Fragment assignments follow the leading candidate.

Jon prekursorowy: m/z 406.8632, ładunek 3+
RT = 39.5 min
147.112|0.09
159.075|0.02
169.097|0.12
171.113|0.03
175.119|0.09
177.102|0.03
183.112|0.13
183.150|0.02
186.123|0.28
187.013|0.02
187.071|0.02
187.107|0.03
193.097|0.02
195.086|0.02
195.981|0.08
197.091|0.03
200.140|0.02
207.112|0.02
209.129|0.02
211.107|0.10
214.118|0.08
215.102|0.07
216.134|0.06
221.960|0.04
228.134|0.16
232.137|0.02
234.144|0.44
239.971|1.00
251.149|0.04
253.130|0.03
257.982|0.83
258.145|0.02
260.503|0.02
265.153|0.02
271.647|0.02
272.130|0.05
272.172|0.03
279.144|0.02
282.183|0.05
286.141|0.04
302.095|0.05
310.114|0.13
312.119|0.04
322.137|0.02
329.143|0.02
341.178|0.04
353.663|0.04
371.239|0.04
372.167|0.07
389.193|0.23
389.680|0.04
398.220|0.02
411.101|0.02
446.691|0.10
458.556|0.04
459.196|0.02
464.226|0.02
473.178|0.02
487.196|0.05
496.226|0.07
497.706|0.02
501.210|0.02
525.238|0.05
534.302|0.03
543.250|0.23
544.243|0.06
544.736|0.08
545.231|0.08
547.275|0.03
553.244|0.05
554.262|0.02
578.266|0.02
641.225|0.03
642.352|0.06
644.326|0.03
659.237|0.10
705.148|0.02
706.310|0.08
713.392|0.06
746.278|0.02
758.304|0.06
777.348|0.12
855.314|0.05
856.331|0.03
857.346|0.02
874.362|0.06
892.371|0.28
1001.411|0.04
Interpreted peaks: 147.11 is y1+ +K, 234.14 is y2+ +S, 543.25 is y5+ +HGD, 272.13 is y5++, 706.31 is y6+ +Y, 353.66 is y6++, 777.35 is y7+ +A, 892.37 is y8+ +D, 446.69 is y8++, 496.23 is y9++ +V, 553.24 is y10++ +N, 228.13 is b2+ +LN, 216.13 is y2-H2O+, 195.09 is y4-NH3++, 525.24 is y5-H2O+, 874.36 is y8-H2O+, 544.24 is y10-H2O++, 544.74 is y10-NH3++, 211.11 is b2-NH3+, 200.14 is a2+, 310.11 is int(HGD), 329.14 is int(NVD), 372.17 is int(AYH), 473.18 is int(YHGD)
Top candidate: LNVDAYHGDSK
Match confidence: 99%
Close rivals: none
Formula: C52H79N15O19
Monoisotopic mass: 1217.5677 Da
Explained intensity: 34%
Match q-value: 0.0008
Neutral mass: 1217.568 Da
Stretches of unproven order: H7-D9

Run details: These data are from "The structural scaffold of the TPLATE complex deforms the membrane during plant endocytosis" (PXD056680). Species of origin: Arabidopsis thaliana. The study determines the structure and flexibility of the plant TPLATE endocytic complex by integrative structural approaches including crosslinking mass spectrometry. Cleavage enzyme: trypsin.